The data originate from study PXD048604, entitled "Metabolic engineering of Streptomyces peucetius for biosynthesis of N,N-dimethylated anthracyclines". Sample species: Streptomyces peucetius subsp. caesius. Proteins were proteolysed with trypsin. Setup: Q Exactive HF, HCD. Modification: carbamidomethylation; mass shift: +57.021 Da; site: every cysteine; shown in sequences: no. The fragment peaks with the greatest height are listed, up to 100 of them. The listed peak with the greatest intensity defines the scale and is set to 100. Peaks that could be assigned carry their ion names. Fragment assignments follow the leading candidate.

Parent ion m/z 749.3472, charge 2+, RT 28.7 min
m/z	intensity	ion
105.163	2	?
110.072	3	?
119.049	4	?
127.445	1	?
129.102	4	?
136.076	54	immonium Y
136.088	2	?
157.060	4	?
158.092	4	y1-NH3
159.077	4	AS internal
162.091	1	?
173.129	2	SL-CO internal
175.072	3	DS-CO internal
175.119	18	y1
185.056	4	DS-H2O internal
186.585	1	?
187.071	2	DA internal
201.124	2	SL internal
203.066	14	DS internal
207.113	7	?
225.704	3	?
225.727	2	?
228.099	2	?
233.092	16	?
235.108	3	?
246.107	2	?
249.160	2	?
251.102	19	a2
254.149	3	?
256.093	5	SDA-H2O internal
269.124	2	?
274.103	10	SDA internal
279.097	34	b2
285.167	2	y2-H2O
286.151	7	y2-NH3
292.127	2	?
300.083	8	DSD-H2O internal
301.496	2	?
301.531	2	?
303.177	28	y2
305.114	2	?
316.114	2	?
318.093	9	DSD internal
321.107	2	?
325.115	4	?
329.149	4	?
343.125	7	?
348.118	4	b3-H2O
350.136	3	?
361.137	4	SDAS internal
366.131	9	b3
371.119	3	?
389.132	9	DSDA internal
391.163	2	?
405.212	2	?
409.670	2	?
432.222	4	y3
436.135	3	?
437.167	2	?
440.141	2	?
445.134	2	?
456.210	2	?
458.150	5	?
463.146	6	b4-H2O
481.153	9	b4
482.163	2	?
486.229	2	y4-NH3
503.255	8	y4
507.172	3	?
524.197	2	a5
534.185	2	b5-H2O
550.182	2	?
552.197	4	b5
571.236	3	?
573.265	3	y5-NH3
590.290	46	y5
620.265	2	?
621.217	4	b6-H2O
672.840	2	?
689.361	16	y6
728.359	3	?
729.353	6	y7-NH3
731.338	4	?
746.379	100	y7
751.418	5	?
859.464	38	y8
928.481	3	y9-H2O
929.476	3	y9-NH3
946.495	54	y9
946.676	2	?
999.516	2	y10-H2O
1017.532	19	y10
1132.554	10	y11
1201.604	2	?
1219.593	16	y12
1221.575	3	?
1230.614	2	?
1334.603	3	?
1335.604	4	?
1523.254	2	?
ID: YDSDASLGVSAEQR (confidence 0.99)
Mods: none; Molecular formula: C61H96N18O26; Calculated monoisotopic mass: 1496.6743 Da; Precursor error: +3.7 ppm; Neutral mass: 1496.680 Da